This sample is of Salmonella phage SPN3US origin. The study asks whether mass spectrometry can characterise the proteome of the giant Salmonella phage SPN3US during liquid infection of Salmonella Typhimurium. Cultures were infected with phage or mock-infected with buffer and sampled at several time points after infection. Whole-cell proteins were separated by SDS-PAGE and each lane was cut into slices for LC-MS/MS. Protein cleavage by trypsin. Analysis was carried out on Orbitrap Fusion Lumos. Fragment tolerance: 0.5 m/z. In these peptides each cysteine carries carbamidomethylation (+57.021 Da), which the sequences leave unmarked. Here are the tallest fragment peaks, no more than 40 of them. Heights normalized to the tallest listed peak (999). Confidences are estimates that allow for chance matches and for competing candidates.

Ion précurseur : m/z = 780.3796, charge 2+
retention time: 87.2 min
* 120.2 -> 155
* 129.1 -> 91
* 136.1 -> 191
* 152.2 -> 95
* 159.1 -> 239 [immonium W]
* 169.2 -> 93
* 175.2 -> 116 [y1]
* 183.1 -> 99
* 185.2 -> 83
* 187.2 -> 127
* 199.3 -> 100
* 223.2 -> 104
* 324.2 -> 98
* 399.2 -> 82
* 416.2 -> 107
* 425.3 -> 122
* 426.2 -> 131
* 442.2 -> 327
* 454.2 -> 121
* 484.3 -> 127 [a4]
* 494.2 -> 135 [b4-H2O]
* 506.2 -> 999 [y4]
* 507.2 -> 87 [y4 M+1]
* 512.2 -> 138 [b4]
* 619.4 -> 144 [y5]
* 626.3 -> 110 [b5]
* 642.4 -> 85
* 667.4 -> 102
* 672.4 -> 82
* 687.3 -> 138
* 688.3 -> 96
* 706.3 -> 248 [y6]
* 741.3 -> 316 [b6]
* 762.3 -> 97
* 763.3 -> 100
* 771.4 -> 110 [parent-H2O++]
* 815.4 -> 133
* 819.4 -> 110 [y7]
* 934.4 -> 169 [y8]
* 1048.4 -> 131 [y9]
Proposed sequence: [-17.0265]-QLTWNDLSIPSM[+15.9949]R (very strong)
Modifications: cyclisation to pyroglutamate on the N-terminus and oxidation on M12 | Theoretical neutral mass: 1558.7450 Da | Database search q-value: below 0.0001 | Source protein: Putative virion structural protein 25 (SPN3US_0258, G5DF01) | Location: 280-292 | Taxon: Salmonella phage | Neutral mass: 1558.745 Da | Residues the ladder does not order: Q1-W4, P10-M12